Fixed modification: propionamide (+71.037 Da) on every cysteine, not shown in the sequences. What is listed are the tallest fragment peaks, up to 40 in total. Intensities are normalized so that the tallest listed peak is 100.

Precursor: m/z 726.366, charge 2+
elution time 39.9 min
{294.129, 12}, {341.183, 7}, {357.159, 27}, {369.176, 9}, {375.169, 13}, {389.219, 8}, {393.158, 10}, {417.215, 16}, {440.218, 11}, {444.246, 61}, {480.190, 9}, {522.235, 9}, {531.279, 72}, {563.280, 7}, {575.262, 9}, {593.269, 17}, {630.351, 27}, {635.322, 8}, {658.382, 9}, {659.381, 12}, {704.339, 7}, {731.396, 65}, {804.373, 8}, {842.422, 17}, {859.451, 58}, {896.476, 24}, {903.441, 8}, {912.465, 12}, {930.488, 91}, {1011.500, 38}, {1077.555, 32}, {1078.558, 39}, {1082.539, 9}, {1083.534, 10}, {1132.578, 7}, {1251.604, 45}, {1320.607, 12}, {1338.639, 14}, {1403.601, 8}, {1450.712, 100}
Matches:
- LSCFAQTVSPAEK | 0.99
Mods: only the fixed ones | Chemical formula: C63H102N16O21S | Monoisotopic mass: 1450.7126 Da | Matched intensity: 68% | Cleavages seen: 9 of 12 | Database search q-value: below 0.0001 | Protein: Fascin (FSCN1, Q16658) | Residues: 119-131 | Species: Homo sapiens
Annotated peaks:
357.16: b3-18
375.17: b3
393.16: CFA internal
444.25: y4
480.19: SCFA internal
522.24: b4
531.28: y5
575.26: b5-18
593.27: b5
630.35: y6
731.40: y7
804.37: b7-18
842.42: y8-17
859.45: y8
903.44: b8-18
912.47: y9-18
930.49: y9
1077.56: y10
1078.56: y10 iso1
1251.60: y11
1320.61: y12-18
1338.64: y12

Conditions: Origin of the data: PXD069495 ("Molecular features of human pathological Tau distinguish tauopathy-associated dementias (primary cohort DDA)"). Taxonomy: Homo sapiens. Sample details: material: cerebral cortex; clinical group: chronic traumatic encephalopathy; extract: sarkosyl-insoluble fraction. Proteins were cut into peptides with trypsin. The data come from timsTOF Pro.